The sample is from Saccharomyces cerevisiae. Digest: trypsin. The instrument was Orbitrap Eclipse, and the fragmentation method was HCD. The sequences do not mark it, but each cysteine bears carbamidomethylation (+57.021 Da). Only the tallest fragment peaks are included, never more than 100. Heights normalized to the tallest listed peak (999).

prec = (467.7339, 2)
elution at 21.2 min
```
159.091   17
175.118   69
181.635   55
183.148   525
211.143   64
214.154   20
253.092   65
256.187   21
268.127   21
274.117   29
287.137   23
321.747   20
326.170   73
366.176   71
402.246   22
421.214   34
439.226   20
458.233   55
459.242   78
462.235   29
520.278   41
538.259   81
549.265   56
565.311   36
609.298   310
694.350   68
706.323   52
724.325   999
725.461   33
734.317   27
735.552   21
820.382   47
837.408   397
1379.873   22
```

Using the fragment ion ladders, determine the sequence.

The 2+ precursor at m/z 467.7339 corresponds to a neutral mass of 933.453 Da.

Start at 19.018 (water plus a proton) and follow the y series from the C-terminus:
y1 175.118: +156.100 = R
y? 538.259: +363.141 = an unresolved gap
y? 609.298: +71.039 = A
y? 724.325: +115.027 = D
y? 837.408: +113.083 = L/I
Subtracting the last y ion from MH+: 97.05 = P

b series, reading in from the N-terminus, initial value a proton (1.007):
b2 211.143: +210.136 = a gap that may be L/I + P (this step gives no order)
b3 326.170: +115.027 = D

What the steps support is PLDA[363.141]R; they leave the rest open. Leu and Ile weigh the same, so both are written L.

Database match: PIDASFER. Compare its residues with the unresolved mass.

SFE weighs 363.143, for the gap of 363.141.
Whole peptide: calculated 933.456 Da, measured 933.453.

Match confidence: 99%
Fragment annotation: 175.12 [y1]; 538.26 [y4]; 609.30 [y5]; 724.33 [y6]; 837.41 [y7]; 211.14 [b2]; 326.17 [b3]; 287.14 [y2-17]; 820.38 [y7-17]; 183.15 [a2]